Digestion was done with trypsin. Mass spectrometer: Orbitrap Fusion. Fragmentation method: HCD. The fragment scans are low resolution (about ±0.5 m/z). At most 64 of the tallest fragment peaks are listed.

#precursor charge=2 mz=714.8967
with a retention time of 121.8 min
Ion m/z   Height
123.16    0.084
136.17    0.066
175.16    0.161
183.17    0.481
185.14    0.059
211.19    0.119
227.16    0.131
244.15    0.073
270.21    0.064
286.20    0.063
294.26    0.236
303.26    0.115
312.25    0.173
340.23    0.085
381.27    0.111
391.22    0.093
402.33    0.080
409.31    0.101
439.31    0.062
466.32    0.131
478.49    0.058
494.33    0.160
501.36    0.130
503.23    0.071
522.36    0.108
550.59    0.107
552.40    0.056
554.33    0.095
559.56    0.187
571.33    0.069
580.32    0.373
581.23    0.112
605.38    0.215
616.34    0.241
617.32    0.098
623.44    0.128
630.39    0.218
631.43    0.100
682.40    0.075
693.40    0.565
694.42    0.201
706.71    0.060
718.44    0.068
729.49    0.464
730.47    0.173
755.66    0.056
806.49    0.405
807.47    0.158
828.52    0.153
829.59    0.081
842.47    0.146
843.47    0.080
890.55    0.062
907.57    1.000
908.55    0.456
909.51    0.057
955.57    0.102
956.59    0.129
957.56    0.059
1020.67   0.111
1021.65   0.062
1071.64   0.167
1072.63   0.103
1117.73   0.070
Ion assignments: 175.16 y1 | 303.26 y2 | 466.32 y3 | 580.32 y4 | 693.40 y5 | 806.49 y6 | 907.57 y7 | 1020.67 y8 | 1117.73 y9 | 559.56 y9^2+ | 312.25 b3 | 409.31 b4 | 522.36 b5 | 623.44 b6 | 286.20 y2-NH3 | 890.55 y7-NH3 | 294.26 b3-H2O | 391.22 b4-H2O | 605.38 b6-H2O | 718.44 b7-H2O | 381.27 a4 | 494.33 a5 | 136.17 Imm-Y | 581.23 y4 iso1 | 694.42 y5 iso1 | 807.47 y6 iso1 | 908.55 y7 iso1 | 1021.65 y8 iso1
Rank 1: (pyro)-QLSPITLLNYQR
Confidence: very strong, 99%
Modifications: cyclisation to pyroglutamate on the N-terminus
Chemical formula: C65H105N17O19
Calculated mass: 1427.7773 Da
Mass error: +1.1 ppm
Share of listed intensity explained: 56%
Backbone bonds with an ion: 9 of 11
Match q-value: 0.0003
Neutral mass: 1427.779 Da